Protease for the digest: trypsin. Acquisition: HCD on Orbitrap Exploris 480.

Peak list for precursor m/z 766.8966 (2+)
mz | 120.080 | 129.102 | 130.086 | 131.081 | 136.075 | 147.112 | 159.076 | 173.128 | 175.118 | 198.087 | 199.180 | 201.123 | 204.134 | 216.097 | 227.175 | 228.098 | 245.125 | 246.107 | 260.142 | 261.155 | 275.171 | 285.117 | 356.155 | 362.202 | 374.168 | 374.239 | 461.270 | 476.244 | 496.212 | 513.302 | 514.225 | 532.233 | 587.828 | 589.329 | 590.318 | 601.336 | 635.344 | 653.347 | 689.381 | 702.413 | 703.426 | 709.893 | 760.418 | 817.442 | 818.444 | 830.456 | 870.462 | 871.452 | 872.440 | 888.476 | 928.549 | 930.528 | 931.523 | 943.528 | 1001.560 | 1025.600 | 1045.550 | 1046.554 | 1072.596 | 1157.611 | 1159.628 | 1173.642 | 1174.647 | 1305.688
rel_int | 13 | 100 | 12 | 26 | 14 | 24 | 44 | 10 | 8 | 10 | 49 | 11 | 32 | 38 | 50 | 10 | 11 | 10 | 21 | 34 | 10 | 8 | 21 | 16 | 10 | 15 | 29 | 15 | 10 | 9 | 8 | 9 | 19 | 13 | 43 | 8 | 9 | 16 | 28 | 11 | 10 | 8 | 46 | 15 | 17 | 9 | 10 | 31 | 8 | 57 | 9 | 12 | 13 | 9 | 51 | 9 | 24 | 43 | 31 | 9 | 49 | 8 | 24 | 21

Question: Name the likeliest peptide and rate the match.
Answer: SASQSAIQAVESLGGK 99%

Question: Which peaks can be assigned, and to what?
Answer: y1-H2O 129.10; y1-NH3 130.09; a2 131.08; y1 147.11; b2 159.08; int(SL-CO) 173.13; int(SQ-H2O) 198.09; int(SL) 201.12; y2 204.13; int(SQ) 216.10; b3-H2O 228.10; b3 246.11; y3 261.16; b4-H2O 356.16; b4 374.17; y4 374.24; y5 461.27; b6-H2O 514.23; b6 532.23; y6 590.32; y13-H2O^2 635.34; y7 689.38; y8 760.42; y9-H2O 870.46; y9-NH3 871.45; y9 888.48; y10 1001.56; y11 1072.60; y12 1159.63

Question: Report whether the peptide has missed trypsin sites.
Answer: There are none.

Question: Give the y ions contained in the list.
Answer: y1, y2, y3, y4, y5, y6, y7, y8, y9, y10, y11 and y12.